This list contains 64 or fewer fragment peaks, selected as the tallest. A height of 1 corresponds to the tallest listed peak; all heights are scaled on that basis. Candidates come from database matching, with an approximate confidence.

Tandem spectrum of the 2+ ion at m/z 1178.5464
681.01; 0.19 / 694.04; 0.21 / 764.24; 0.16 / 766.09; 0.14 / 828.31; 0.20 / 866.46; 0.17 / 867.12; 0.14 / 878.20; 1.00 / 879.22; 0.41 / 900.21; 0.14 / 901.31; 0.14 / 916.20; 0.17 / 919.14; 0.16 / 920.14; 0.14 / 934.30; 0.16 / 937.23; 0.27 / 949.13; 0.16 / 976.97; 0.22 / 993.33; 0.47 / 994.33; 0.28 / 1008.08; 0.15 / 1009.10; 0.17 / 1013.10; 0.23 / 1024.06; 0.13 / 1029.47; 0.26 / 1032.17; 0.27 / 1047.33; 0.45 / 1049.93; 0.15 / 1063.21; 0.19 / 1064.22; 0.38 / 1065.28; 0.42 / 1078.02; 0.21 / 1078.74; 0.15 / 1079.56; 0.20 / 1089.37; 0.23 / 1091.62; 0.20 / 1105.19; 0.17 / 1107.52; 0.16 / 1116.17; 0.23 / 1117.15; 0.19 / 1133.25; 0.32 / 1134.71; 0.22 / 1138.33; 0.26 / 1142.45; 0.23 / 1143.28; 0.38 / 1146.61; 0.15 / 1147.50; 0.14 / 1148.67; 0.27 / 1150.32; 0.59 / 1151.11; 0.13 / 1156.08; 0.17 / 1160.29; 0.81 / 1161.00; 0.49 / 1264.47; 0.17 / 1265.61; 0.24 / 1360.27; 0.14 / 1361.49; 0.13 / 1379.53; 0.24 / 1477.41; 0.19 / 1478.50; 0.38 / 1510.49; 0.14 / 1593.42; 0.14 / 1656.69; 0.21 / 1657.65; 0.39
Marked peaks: 866.46 y8 | 937.23 y9 | 1079.56 y11 | 1150.32 y12 | 1143.28 y22++ | 901.31 b8-H2O
Possible sequences:
* AFVEVN(+0.98)EEGTEAAAATAGMMTVR	speculative
* AFVEVNEEGTEAAAATAGMMTVR as its M+1 isotope	speculative
Measured neutral mass: 2355.078 Da

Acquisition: The proteins were cleaved with trypsin. Measured on Orbitrap Fusion Lumos (CID). Fragment m/z values are accurate only to about 0.5.